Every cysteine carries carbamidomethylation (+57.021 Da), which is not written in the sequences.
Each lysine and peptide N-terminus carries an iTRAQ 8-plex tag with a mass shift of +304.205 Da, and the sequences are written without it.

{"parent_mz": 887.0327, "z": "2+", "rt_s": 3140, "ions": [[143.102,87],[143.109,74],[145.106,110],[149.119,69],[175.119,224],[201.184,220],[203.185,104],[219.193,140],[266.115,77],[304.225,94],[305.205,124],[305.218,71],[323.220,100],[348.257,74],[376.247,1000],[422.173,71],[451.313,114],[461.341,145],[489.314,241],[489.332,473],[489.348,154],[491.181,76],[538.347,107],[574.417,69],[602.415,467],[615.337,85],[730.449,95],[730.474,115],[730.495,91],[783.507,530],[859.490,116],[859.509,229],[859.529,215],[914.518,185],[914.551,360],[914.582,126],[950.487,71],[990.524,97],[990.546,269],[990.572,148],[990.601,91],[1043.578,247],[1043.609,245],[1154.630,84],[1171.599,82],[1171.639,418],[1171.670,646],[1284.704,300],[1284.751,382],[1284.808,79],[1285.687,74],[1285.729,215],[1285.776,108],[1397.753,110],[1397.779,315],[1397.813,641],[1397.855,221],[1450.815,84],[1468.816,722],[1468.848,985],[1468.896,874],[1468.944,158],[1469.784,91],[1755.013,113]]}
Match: ALLQEMPLTALLR, 99%
Mods: only the fixed ones | Calculated mass: 1772.0537 Da | Mass error: -1.6 ppm | Share of listed intensity explained: 47% | Bond coverage: 7 of 12 | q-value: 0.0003 | From protein: TROVE domain-containing protein (RO60, A0ABI7Y3N1) | Protein positions: 280-292
Fragment matches: 175.119: y1 +R | 783.507: y7 | 914.551: y8 +M | 1043.578: y9 +E | 1171.639: y10 +Q | 1284.751: y11 +L | 1397.813: y12 +L | 376.247: b1 +A | 489.332: b2 +L | 602.415: b3 +L | 730.474: b4 +Q | 859.529: b5 +E | 990.572: b6 +M | 1154.630: y10-NH3 | 1284.704: b9-NH3 | 1468.848: b11-NH3 | 348.257: a1 | 461.341: a2 | 574.417: a3

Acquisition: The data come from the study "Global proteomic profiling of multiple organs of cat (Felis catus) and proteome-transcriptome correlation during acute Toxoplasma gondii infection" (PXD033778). The material is from Felis catus. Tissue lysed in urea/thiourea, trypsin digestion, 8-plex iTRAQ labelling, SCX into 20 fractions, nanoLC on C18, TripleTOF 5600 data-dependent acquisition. Conditions of this sample: time: 7 days post-infection. enzyme=trypsin. Note that the instrument was TripleTOF 5600.